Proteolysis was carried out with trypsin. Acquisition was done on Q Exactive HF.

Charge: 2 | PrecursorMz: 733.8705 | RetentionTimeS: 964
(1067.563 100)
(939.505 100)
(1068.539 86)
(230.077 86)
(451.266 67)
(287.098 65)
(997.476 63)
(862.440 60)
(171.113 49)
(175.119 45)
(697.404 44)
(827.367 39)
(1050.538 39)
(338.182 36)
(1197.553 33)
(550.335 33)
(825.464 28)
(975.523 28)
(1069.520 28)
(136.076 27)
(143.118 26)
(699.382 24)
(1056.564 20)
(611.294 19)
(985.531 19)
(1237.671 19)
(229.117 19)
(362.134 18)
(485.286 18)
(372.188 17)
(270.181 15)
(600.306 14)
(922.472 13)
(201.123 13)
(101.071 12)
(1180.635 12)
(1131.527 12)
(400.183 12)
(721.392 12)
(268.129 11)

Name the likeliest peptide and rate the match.
1. NDGLQNQFVLYR (secure)

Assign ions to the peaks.
- y1+, 175.119
- y2+, 338.182
- y3+, 451.266
- y4+, 550.335
- y5+, 697.404
- y6+, 825.464
- y7+, 939.505
- y8+, 1067.563
- y10+, 1237.671
- b2+, 230.077
- b3+, 287.098
- b4+, 400.183
- y7-NH3+, 922.472
- y8-NH3+, 1050.538
- a4+, 372.188
- internal GL-CO, 143.118
- internal GL, 171.113
- imm. Q, 101.071
- imm. Y, 136.076

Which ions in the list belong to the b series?
b2, b3 and b4.

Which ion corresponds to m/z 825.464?
That peak, m/z 825.464, is y6+: the last 6 residues (QFVLYR), charge 1+.